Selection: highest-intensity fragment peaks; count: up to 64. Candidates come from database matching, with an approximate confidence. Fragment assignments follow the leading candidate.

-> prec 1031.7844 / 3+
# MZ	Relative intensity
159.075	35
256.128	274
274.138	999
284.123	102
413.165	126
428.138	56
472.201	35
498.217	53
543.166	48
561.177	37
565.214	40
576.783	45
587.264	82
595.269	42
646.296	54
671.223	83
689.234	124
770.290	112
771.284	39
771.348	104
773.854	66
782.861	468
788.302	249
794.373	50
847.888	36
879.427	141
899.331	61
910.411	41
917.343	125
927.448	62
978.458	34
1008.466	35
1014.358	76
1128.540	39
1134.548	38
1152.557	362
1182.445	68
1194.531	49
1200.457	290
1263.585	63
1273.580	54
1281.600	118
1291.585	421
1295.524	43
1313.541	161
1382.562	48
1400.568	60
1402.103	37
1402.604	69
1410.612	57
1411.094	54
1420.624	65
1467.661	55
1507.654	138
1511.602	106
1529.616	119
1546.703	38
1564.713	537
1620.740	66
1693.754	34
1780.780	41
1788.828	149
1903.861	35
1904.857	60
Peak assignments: 274.14 (y3) | 587.26 (y6) | 771.35 (y8) | 927.45 (y9) | 1152.56 (y11) | 576.78 (y11²⁺) | 1281.60 (y12) | 1467.66 (y14) | 1564.71 (y15) | 782.86 (y15²⁺) | 1693.75 (y16) | 1780.78 (y17) | 561.18 (b6) | 689.23 (b7) | 788.30 (b8) | 917.34 (b9) | 1200.46 (b12) | 1313.54 (b13) | 1400.57 (b14) | 1529.62 (b15) | 1410.61 (b27²⁺) | 159.08 (y2-H2O) | 256.13 (y3-H2O) | 472.20 (y5-H2O) | 1134.55 (y11-H2O) | 1263.59 (y12-H2O) | 1546.70 (y15-H2O) | 773.85 (y15-H2O²⁺) | 1194.53 (y23-NH3²⁺) | 428.14 (b5-H2O) | 543.17 (b6-H2O) | 671.22 (b7-H2O) | 770.29 (b8-H2O) | 899.33 (b9-H2O) | 1014.36 (b10-H2O) | 1182.45 (b12-H2O) | 1295.52 (b13-H2O) | 1382.56 (b14-H2O) | 1511.60 (b15-H2O) | 284.12 (int. DPA) | 413.17 (int. EDPA) | 498.22 (int. PSPSE) | 595.27 (int. PSPSEP)
Putative peptide: DGGSEDQVEDPALSEPGEEPQRPSPSEPGT
Posterior probability: 0.99
Mods: none; Chemical formula: C126H193N35O56; Error: -0.5 ppm; Matched intensity: 78%; Bond coverage: 15 of 29; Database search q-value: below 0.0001; Protein match: Protein phosphatase 1 regulatory subunit 1B (PPP1R1B, Q9UD71); Location: 175-204; Taxon: Homo sapiens; Stretches of unproven order: D1-D6, D10-A12, G17-E18, P20-Q21, P23-S24, P25-E27, P28-T30

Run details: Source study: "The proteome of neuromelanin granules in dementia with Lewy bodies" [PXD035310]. Sample species: Homo sapiens. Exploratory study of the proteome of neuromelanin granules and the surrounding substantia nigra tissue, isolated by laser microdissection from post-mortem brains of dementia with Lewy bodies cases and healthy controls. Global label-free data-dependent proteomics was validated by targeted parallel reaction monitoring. Cleaved with trypsin. The mass spectrometer used was Orbitrap Fusion Lumos, with HCD as the fragmentation method.